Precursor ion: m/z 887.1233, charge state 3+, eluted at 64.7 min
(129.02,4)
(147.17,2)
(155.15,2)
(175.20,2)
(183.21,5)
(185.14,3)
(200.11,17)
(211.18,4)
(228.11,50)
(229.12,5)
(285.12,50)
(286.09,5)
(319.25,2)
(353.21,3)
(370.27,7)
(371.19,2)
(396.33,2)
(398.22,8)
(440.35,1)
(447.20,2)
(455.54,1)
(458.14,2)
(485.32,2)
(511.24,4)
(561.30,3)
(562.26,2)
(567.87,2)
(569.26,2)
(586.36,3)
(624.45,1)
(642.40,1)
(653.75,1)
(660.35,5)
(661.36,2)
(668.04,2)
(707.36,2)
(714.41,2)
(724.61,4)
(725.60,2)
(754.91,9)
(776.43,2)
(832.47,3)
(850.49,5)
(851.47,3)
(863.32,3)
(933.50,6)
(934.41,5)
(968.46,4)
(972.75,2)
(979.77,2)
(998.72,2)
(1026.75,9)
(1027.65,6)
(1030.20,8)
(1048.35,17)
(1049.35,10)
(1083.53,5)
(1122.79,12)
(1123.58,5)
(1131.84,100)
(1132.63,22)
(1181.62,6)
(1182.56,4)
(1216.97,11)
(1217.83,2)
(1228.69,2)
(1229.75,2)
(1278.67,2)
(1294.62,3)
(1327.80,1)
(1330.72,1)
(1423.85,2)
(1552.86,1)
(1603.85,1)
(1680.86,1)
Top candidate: NLGIPLGQDAEEKIFTTGDVNKDGK
Match confidence: secure, 99%
PTMs: none
Molecular formula: C115H187N31O41
Theoretical neutral mass: 2658.3501 Da
Precursor mass error: -0.8 ppm
Share of listed intensity explained: 64%
Cleavages seen: 13 of 24
Source protein: Mitochondrial adenyl nucleotide antiporter SLC25A24 (SLC25A24, Q6NUK1)
Location: 50-74
Protein's organism: Homo sapiens
Fragment assignments: 129.02 is y1-H2O | 200.11 is a2 | 211.18 is b2-NH3 | 228.11 is b2 | 285.12 is b3 | 319.25 is y3 | 370.27 is a4 | 398.22 is b4 | 447.20 is y4 | 561.30 is y5 | 660.35 is y6 | 661.36 is y6 13C | 754.91 is y21³⁺ | 933.50 is y9 | 1026.75 is y19²⁺ | 1083.53 is y20²⁺ | 1122.79 is y21-H2O²⁺ | 1131.84 is y21²⁺ | 1181.62 is y11 | 1182.56 is y11 13C | 1216.97 is y23²⁺ | 1294.62 is y12 | 1680.86 is y15

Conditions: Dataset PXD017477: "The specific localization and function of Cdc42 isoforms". Biological source: Homo sapiens. Experimental condition: strain: HEK; material: cell lysate; extract: GFP-Trap immunoprecipitation, on-bead trypsin/LysC digest; time: 2 days after transfection. Protein cleavage by trypsin. Instrument: Orbitrap Fusion, HCD. Fragment masses are of low resolution, good to about 0.5 m/z.